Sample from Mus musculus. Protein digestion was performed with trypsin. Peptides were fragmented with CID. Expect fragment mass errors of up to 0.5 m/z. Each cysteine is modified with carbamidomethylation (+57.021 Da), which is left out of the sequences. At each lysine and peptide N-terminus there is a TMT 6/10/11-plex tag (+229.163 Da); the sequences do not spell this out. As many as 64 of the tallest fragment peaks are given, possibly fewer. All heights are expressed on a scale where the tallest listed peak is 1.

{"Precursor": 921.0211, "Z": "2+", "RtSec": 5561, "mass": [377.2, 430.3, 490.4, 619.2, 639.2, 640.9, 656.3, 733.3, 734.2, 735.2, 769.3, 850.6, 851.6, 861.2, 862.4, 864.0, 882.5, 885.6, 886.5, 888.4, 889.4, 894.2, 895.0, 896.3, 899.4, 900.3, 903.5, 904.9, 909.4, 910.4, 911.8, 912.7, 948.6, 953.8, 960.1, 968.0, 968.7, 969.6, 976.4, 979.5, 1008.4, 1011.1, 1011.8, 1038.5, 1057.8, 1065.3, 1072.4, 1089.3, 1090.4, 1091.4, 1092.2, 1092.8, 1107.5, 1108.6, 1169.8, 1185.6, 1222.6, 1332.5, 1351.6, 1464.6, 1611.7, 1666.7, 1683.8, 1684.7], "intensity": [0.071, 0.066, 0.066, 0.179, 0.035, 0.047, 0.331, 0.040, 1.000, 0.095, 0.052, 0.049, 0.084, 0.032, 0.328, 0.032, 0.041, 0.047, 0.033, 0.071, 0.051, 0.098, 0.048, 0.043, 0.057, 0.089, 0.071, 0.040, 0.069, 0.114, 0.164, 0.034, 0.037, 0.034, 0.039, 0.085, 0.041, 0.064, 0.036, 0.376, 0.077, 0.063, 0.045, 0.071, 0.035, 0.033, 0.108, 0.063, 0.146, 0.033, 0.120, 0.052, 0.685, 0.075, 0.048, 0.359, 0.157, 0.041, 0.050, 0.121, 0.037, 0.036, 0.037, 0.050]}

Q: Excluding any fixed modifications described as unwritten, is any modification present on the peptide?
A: The answer is no.

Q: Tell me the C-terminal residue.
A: Residue: arginine (R).

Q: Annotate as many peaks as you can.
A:
b4 734.2
y10 1107.5
y9 979.5
b8 1185.6
y6 656.3
b5 862.4
b3 619.2
parent-H2O++ 911.8
y11 1222.6
y10-NH3 1090.4
y13 1464.6
b7 1072.4
b4 isotope 735.2
y10 isotope 1108.6
b1 377.2
y4 430.3
y7 769.3
y12 1351.6
y8 882.5
b13 1666.7
y6-NH3 639.2
y10-NH3 isotope 1091.4

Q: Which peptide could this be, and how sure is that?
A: FLEDQPIIPELAAR - 0.99